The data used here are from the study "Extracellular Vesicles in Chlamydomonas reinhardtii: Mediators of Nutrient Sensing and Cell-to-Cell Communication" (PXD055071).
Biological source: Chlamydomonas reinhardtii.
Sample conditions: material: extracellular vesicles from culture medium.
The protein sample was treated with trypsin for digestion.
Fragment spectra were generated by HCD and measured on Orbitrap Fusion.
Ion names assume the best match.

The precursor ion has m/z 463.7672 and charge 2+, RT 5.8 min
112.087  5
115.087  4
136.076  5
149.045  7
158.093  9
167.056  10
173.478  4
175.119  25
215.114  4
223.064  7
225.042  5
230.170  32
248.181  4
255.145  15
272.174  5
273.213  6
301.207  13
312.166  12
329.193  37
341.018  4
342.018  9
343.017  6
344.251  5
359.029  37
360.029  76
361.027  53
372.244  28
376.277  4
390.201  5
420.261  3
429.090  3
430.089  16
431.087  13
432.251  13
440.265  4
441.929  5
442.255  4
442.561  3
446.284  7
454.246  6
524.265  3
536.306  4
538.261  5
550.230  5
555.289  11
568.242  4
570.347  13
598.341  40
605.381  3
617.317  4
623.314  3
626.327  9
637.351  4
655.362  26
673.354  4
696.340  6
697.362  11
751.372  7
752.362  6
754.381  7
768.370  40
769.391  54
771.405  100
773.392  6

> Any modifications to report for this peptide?
Yes, it bears a TMT 6/10/11-plex tag on the N-terminus.

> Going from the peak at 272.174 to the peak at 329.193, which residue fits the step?
Delta = 57.019; match: glycine (G) (residue mass 57.021).

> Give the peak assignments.
y_1 +R 175.12; y_2 +P 272.17; y_3 +G 329.19; y_5 +PE 555.29; y_6 +A 626.33; b_1 +(tmt)-A 301.21; b_2 +A 372.24; b_4 +PE 598.34; b_5 +G 655.36; y_1-NH3 158.09; y_2-NH3 255.15; y_3-NH3 312.17; y_5-NH3 538.26; b_5-H2O 637.35; a_1 273.21; a_2 344.25; a_4 570.35; imm(R-NH3) 112.09; intact tag 230.17

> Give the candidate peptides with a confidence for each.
{"(tmt)-AAPEGPR": "95%"}

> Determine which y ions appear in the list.
y1, y2, y3, y5 and y6.

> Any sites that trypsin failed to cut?
Zero missed sites.

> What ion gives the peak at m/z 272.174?
Peak m/z 272.174 -> y_2: the last 2 residues (PR), charge 1+.

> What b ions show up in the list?
b1, b2, b4 and b5.